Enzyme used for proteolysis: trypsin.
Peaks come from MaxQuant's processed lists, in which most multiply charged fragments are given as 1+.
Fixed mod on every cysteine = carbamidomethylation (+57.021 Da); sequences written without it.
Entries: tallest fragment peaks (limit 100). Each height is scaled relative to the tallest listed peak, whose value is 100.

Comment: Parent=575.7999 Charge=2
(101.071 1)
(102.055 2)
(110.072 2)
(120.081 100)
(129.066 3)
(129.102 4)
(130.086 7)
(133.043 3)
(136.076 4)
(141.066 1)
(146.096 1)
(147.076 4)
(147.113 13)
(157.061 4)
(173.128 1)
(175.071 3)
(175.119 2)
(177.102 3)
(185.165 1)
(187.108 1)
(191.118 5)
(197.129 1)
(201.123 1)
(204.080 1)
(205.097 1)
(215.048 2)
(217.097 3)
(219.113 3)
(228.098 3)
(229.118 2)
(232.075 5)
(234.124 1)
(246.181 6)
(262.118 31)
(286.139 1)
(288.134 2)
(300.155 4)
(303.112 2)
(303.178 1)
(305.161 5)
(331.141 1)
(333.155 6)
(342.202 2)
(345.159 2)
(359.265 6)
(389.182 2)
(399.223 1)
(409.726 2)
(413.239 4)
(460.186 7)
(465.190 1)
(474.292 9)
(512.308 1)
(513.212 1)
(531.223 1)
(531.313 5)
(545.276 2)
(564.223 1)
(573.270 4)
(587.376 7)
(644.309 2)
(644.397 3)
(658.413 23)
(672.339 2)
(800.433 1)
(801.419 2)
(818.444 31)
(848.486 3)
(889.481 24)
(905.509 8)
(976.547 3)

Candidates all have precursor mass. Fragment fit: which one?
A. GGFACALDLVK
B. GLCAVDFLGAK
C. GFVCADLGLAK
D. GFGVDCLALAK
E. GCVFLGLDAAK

Choose A, GGFACALDLVK.

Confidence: very strong, 99%
Explained peaks:
imm(F): 120.081
y7: 818.444
b3: 262.118
y8: 889.481
y6: 658.413
y1: 147.113
y4: 474.292
y5: 587.376
internal CALD: 460.186
y1-NH3: 130.086
y3: 359.265
y2: 246.181
b4: 333.155
internal FA-CO: 191.118
a4: 305.161
internal AC: 232.075
y1-H2O: 129.102
internal ALD: 300.155
internal ALDL: 413.239
internal GF-CO: 177.102
imm(C(cam)): 133.043
internal FA: 219.113
y7(2+): 409.726
internal CAL: 345.159
internal LD: 229.118
internal ACA: 303.112
y7-NH3: 801.419
internal LDL: 342.202
internal LD-CO: 201.123
internal AC-CO: 204.080
a3: 234.124
internal GF: 205.097
y7-H2O: 800.433
b6: 564.223